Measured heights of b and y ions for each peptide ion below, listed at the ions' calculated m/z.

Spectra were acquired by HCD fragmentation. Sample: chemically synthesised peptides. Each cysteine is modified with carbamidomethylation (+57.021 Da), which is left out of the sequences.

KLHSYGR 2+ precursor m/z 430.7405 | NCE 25
175.12	30	y1
242.19	120	b2
310.15	999	y5²⁺
366.69	270	y6²⁺
379.25	100	b3
395.20	60	y3
482.24	400	y4
619.29	709	y5
732.38	310	y6

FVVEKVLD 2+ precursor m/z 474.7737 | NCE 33
134.04	129	y1
247.14	725	b2
346.21	64	b3
351.71	48	y6²⁺
474.29	741	y4
603.33	451	y5
702.40	999	y6
801.47	129	y7

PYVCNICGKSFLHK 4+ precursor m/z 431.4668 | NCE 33
147.11	719	y1
261.12	999	b2
284.17	440	y2
360.19	559	b3
380.23	30	y6²⁺
397.26	140	y3
408.74	170	y7²⁺
488.76	619	y8²⁺
520.22	220	b4
544.32	100	y4
545.30	100	y9²⁺
602.32	140	y10²⁺
631.36	420	y5
634.27	170	b5
747.35	50	b6
759.45	50	y6
816.47	130	y7
976.50	60	y8

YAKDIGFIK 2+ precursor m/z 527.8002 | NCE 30
147.11	999	y1
235.11	340	b2
260.20	290	y2
410.75	709	y7²⁺
446.27	529	y8²⁺
464.29	200	y4
478.23	160	b4
577.37	270	y5
591.31	110	b5
648.34	90	b6
692.40	649	y6
795.40	400	b7
820.49	679	y7
891.53	420	y8
908.49	190	b8

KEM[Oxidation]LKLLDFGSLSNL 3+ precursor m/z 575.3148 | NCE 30
132.10	999	y1
246.14	300	y2
258.14	100	b2
333.18	60	y3
405.18	80	b3
494.28	160	b8²⁺
518.26	290	b4
567.82	150	b9²⁺
596.33	230	b10²⁺
639.84	869	b11²⁺
646.36	170	b5
696.38	360	b12²⁺
739.90	260	b13²⁺
759.44	130	b6
796.92	280	b14²⁺
798.42	310	y14²⁺
872.53	110	b7
987.55	120	b8

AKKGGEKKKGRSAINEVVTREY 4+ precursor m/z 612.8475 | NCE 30
200.14	154	b2
334.17	38	y5²⁺
414.26	38	b8²⁺
518.65	115	b15³⁺
561.66	461	b16³⁺
568.27	269	y4
571.32	77	b6
583.99	38	y15³⁺
594.68	307	b17³⁺
626.69	154	y16³⁺
627.71	77	b18³⁺
667.34	615	y5
707.72	384	y19³⁺
720.44	77	b14²⁺
747.39	77	y13²⁺
750.42	999	y20³⁺
766.41	154	y6
777.47	38	b15²⁺
811.44	115	y14²⁺
841.99	346	b16²⁺
891.52	115	b17²⁺

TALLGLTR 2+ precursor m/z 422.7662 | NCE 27
173.09	599	b2
175.12	50	y1
276.17	30	y2
280.18	20	y5²⁺
286.18	350	b3
336.72	30	y6²⁺
389.25	50	y3
399.26	20	b4
446.27	999	y4
559.36	809	y5
672.44	749	y6
743.48	80	y7